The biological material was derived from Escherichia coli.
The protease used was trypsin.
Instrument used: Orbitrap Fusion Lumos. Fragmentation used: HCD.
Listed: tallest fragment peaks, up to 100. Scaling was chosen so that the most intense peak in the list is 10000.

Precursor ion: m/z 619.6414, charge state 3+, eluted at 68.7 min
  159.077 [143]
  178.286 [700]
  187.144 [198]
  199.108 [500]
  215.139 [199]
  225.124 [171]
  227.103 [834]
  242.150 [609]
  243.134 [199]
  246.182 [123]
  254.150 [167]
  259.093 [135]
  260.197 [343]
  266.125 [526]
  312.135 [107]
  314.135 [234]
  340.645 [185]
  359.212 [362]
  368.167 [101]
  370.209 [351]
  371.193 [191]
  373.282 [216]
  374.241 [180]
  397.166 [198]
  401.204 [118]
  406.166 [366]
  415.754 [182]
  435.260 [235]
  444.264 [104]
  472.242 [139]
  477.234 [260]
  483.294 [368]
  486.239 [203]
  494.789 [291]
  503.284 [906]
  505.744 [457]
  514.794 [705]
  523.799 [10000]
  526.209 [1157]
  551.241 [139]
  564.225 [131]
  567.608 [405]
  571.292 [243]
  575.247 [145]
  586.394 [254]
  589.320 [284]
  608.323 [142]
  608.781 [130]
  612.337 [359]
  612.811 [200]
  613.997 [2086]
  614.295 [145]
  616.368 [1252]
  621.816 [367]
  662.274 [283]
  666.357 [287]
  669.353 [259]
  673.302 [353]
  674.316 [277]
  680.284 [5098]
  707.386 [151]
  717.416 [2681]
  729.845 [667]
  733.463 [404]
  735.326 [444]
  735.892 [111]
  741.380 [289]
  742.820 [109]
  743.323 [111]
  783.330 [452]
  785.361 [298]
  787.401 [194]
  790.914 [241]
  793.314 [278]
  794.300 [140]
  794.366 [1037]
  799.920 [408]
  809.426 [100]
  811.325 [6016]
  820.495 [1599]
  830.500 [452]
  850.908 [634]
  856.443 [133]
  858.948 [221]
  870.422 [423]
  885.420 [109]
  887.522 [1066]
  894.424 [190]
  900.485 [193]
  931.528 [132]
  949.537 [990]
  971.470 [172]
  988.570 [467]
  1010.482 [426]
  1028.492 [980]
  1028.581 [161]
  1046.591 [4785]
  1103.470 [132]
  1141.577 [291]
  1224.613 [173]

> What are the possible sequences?
HQMEPGMPESFNVLLK
Confidence: 0.99

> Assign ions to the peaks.
187.144 = y3++, 199.108 = EP-CO internal, 227.103 = EP internal, 260.197 = y2, 266.125 = b2, 312.135 = b5++, 314.135 = PES internal, 340.645 = b6++, 373.282 = y3, 397.166 = b3, 406.166 = b7++, 514.794 = y9-H2O++, 523.799 = y9++, 526.209 = b4, 575.247 = PESFN internal, 586.394 = y5, 589.320 = y10++, 662.274 = b6-H2O, 666.357 = y12++, 674.316 = PESFNV internal, 680.284 = b6, 733.463 = y6, 742.820 = b13++, 743.323 = b13++ iso1, 783.330 = a7, 787.401 = y14-H2O++, 793.314 = b7-H2O, 794.300 = b7-NH3, 811.325 = b7, 820.495 = y7, 931.528 = y8-H2O, 949.537 = y8, 1028.581 = y9-H2O, 1046.591 = y9

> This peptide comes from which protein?
DNA-directed RNA polymerase subunit beta (rpoB, P0A8V4), residues 1313 to 1328.

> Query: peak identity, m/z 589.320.
m/z 589.320 is y10++: the last 10 residues (MPESFNVLLK), charge 2+.